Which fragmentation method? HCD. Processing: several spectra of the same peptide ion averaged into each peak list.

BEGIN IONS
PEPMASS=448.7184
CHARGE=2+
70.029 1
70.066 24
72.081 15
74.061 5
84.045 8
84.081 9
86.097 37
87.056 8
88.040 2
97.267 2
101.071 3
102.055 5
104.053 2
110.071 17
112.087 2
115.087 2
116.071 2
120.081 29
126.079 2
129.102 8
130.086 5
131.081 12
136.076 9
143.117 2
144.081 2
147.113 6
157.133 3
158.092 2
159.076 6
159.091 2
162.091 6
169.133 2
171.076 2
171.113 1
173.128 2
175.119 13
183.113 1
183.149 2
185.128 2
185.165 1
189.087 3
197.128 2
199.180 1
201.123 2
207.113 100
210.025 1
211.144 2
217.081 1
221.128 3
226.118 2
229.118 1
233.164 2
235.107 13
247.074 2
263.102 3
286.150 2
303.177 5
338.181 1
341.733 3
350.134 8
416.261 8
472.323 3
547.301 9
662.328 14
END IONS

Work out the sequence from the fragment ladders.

The precursor has m/z 448.7184 and charge 2+, which gives a neutral mass of 895.422 Da.

y ladder, starting at 19.018 for water plus a proton, read from the C-terminus:
y1 175.119: +156.101 = R
y2 303.177: +128.058 = Q
y3 416.261: +113.084 = L/I
y4 547.301: +131.040 = M
y5 662.328: +115.027 = D
MH+ exceeds the last y ion by 234.10, corresponding to a gap that fits A + Y, or F + S, or H + P (order open)

The b ladder begins at 1.007 (a proton) and is read from the N-terminus:
b2 235.107: +234.100 = a gap that fits A + Y, or F + S, or H + P (order open)
b3 350.134: +115.027 = D

Partial sequence: (234.100 Da)DMLQR. I and L are not distinguished.

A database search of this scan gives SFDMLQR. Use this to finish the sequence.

The gap of 234.100 is SF, calculated 234.100.
Whole peptide: calculated 895.422 Da, measured 895.422.

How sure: 99%
Explained peaks:
  84.05 immonium Q-NH3
  86.10 immonium L/I
  88.04 immonium D
  101.07 immonium Q
  104.05 immonium M
  112.09 immonium R-NH3
  120.08 immonium F
  158.09 y1-NH3
  175.12 y1
  207.11 a2
  235.11 b2
  247.07 internal DM
  263.10 internal FD
  286.15 y2-NH3
  303.18 y2
  350.13 b3
  416.26 y3
  547.30 y4
  662.33 y5